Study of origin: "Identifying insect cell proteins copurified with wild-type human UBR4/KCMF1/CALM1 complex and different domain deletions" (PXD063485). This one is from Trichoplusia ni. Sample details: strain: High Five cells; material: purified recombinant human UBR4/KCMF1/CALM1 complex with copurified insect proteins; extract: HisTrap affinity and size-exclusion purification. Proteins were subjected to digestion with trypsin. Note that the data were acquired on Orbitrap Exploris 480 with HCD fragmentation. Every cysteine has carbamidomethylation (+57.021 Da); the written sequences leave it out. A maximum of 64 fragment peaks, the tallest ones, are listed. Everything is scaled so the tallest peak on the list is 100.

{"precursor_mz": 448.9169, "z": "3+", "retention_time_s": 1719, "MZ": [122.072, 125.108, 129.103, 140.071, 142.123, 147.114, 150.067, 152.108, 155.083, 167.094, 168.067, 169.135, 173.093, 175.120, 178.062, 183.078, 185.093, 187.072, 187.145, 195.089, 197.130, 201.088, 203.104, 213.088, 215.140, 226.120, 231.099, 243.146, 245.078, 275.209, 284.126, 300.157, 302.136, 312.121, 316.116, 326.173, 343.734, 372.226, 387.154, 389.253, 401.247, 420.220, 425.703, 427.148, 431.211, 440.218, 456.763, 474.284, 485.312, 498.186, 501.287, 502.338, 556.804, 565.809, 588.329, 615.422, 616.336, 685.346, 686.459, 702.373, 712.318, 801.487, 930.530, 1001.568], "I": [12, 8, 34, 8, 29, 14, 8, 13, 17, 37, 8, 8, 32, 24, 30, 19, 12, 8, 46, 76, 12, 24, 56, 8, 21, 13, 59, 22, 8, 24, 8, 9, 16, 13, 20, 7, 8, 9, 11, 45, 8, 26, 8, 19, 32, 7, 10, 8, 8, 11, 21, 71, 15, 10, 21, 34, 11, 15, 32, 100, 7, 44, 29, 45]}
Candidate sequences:
1. LTEAEDAIINKK (confidence 99%)
PTMs: none | Precursor mass error: -0.6 ppm | Explained intensity: 44% | Bonds covered: 11 of 11 | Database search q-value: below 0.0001 | Precursor neutral mass: 1343.729 Da | Order taken from the database: none
Peak assignments:
- y1-H2O, 129.103
- y1, 147.114
- a2, 187.145
- b2-H2O, 197.130
- b2, 215.140
- y2, 275.209
- internal TEA-H2O, 284.126
- internal DAI, 300.157
- internal TEA, 302.136
- internal AED, 316.116
- b3-H2O, 326.173
- y6(2+), 343.734
- y3-NH3, 372.226
- internal AEDA, 387.154
- y3, 389.253
- y7(2+), 401.247
- y8-H2O(2+), 456.763
- y4-NH3, 485.312
- y9(2+), 501.287
- y4, 502.338
- y10-H2O(2+), 556.804
- y10(2+), 565.809
- y5, 615.422
- y11(2+), 616.336
- y6, 686.459
- b7-H2O, 712.318
- y7, 801.487
- y8, 930.530
- y9, 1001.568